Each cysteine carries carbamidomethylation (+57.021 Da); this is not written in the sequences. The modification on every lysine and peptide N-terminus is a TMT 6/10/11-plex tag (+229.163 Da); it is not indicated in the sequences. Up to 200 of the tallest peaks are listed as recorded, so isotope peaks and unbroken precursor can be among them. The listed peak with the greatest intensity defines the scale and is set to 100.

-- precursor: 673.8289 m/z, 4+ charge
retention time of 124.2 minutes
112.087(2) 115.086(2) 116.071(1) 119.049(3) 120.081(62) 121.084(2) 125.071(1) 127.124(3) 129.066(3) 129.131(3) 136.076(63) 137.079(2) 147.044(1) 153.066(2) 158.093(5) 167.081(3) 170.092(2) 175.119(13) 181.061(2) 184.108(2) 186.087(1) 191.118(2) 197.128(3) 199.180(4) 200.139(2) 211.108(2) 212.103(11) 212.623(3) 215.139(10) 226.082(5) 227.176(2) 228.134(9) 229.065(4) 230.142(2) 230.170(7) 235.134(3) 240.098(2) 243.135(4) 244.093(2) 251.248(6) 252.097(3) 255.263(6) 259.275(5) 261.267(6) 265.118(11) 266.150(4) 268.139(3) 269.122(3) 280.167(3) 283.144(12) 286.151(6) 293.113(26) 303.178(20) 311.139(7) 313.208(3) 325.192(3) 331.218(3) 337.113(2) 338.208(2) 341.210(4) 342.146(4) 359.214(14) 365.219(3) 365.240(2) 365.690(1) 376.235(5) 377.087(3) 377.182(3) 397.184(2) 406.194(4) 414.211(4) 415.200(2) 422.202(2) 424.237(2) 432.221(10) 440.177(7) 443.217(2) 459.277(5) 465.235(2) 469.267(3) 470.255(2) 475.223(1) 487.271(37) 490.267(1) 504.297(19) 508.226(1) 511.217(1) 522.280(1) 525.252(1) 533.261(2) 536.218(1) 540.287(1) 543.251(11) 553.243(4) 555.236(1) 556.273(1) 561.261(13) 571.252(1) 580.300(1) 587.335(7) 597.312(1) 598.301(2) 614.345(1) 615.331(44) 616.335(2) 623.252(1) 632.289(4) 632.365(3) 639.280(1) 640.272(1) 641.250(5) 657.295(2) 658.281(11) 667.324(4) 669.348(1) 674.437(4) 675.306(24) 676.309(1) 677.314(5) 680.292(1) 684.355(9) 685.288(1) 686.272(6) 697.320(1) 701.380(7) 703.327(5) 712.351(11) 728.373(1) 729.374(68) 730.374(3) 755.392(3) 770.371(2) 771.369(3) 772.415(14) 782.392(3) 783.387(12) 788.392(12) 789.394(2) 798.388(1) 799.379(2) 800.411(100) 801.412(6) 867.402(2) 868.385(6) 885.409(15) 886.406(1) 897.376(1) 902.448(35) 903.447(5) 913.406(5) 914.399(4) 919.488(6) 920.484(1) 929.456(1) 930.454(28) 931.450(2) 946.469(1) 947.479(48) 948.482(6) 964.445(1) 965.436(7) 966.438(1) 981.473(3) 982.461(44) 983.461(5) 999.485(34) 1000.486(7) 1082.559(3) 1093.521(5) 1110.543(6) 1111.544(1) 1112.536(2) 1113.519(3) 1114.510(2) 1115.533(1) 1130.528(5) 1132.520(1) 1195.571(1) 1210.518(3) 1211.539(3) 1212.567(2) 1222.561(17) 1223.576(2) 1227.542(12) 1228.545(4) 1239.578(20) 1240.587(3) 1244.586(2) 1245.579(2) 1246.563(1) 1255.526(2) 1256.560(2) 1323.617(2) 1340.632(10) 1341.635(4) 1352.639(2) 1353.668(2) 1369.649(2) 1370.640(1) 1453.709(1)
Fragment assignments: none
Matches: none found
Neutral mass: 2691.286 Da

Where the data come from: Source organism: Mus musculus. The sample: material: small intestinal organoids. Proteins were cut into peptides with trypsin. Mass spectrometer: Orbitrap Exploris 480.